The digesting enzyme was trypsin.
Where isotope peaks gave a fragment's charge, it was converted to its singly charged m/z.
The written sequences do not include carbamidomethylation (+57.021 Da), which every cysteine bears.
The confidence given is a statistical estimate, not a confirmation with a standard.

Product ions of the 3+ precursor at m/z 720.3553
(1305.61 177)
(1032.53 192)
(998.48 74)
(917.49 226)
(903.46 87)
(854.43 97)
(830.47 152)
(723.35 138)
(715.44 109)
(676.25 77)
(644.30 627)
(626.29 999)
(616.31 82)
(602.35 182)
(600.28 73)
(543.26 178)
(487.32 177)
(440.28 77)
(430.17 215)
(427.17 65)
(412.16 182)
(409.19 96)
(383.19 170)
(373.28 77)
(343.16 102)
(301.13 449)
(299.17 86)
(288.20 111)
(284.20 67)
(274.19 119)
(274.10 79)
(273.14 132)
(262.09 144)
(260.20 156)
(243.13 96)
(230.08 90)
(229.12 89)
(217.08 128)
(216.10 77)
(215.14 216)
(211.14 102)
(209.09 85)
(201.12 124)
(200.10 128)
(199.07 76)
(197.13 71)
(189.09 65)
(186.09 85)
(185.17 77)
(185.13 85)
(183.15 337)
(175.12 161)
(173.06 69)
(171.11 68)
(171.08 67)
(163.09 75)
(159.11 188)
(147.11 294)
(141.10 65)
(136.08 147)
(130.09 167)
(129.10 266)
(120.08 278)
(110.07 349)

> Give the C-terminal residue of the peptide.
Lysine, K.

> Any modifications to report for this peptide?
No.

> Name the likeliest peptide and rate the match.
#1 HYELTPIGDTDSDIDNLLK [confident]

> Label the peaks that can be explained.
110.07 [imm(H)]; 129.10 [y1-18]; 130.09 [y1-17]; 136.08 [imm(Y)]; 147.11 [y1]; 171.11 [internal IG]; 173.06 [internal GD]; 183.15 [internal PI-28]; 189.09 [internal DT-28]; 197.13 [internal LT-18]; 199.07 [internal DT-18]; 201.12 [internal DI-28]; 211.14 [internal PI]; 215.14 [internal LT]; 217.08 [internal DT]; 229.12 [internal DI]; 230.08 [internal DN]; 260.20 [y2]; 273.14 [a2]; 274.10 [internal GDT]; 301.13 [b2]; 343.16 [internal IDN]; 373.28 [y3]; 383.19 [internal PIGD]; 412.16 [b3-18]; 430.17 [b3]; 487.32 [y4]; 543.26 [b4]; 602.35 [y5]; 616.31 [a5]; 626.29 [b5-18]; 644.30 [b5]; 715.44 [y6]; 723.35 [b6-18]; 830.47 [y7]; 917.49 [y8]; 1032.53 [y9]; 1305.61 [y12]

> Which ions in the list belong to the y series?
y1, y2, y3, y4, y5, y6, y7, y8, y9 and y12.

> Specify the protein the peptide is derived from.
SFRICE_013970 (SFRICE_013970, A0A2H1V4K5, Spodoptera frugiperda), residues 29 to 47; it is shared, with other genes numbering 8.